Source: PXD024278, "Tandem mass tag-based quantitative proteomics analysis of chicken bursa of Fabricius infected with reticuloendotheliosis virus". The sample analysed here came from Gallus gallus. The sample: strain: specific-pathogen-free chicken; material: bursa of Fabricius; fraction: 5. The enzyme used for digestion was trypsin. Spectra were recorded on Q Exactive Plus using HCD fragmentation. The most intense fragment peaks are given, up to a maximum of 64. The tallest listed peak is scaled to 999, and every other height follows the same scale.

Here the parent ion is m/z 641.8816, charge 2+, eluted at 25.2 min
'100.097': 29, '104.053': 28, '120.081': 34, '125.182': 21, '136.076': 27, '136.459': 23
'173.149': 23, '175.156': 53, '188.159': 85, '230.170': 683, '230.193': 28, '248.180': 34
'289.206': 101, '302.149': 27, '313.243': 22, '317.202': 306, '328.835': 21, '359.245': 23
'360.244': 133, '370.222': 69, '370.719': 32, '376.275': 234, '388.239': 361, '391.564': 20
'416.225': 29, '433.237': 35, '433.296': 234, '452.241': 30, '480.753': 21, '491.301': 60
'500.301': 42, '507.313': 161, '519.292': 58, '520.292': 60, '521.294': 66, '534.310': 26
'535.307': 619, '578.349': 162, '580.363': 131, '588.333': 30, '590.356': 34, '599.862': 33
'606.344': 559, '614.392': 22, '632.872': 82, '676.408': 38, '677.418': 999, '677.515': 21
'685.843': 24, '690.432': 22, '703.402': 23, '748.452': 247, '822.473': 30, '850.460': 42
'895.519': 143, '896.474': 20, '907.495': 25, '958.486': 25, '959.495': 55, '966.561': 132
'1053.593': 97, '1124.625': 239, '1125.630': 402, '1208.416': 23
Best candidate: (+229.16)-SAFAPFGK(+229.16)
How sure: 99%
Modified residues: a TMT 6/10/11-plex tag on the N-terminus and a TMT 6/10/11-plex tag on K8 | Chemical formula: C56[13C]8H97N11[15N]2O14 | Explained intensity: 73% | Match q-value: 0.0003 | Neutral mass: 1281.749 Da | Residues the ladder does not order: none
Peak assignments:
  677.418 y(4)
  230.170 intact tag
  535.307 b(3)
  606.344 b(4)
  388.239 b(2)
  317.202 b(1)
  748.452 y(5)
  376.275 y(1)
  433.296 y(2)
  578.349 a(4)
  507.313 a(3)
  895.519 y(6)
  360.244 a(2)
  966.561 y(7)
  580.363 y(3)
  289.206 a(1)
  632.872 p-H2O^2
  850.460 b(6)
  120.081 F immonium
  588.333 b(4)-H2O
  822.473 a(6)
  302.149 int. PFG
  907.495 b(7)
  703.402 b(5)
  359.245 y(1)-NH3